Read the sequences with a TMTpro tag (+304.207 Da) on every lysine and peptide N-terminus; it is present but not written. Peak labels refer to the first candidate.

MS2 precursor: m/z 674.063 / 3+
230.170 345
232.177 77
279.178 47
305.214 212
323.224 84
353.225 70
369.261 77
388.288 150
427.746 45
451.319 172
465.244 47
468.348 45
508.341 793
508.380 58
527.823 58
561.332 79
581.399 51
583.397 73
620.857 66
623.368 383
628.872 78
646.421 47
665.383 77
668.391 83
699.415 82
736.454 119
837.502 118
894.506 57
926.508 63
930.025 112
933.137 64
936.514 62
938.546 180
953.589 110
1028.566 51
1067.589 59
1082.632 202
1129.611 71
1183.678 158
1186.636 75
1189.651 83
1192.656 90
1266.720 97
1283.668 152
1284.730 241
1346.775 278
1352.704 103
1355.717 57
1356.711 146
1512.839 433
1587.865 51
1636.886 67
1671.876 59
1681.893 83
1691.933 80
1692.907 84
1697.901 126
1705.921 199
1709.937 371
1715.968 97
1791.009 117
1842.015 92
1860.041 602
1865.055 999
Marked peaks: {"451.319": "y1 +K", "508.341": "y2 +G", "623.368": "y3 +D", "736.454": "y4 +I", "837.502": "y5 +T", "938.546": "y6 +T", "1067.589": "y7 +E", "1283.668": "y9 +SE", "369.261": "b1²⁺ +K", "953.589": "b3 +SE", "1082.632": "b4 +E", "1183.678": "b5 +T", "1284.730": "b6 +T", "699.415": "b7²⁺ +I", "1512.839": "b8 +D", "1266.720": "b6-H2O", "668.391": "precursor-NH3³⁺", "305.214": "whole tag"}
Peptide candidates:
1) KSEETTIDGK (confidence 99%)
Chemical formula: C69[13C]21H153N15[15N]6O29
Monoisotopic mass: 2019.1670 Da
Intensity explained: 39%
Cleavages seen: 8 of 9
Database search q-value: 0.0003
Taxon: Mus musculus
Precursor neutral mass: 2019.167 Da

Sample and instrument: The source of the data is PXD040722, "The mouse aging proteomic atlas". The sample is from Mus musculus. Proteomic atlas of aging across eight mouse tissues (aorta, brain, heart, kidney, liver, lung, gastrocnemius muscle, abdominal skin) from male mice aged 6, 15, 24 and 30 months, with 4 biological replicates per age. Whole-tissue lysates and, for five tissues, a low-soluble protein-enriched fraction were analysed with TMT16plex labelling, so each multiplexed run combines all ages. Experimental condition: strain: C57BL/6J; genotype: wild type; mixed in run: ages 6, 15, 24 and 30 months. The protease here was trypsin. The instrument used was Orbitrap Fusion Lumos.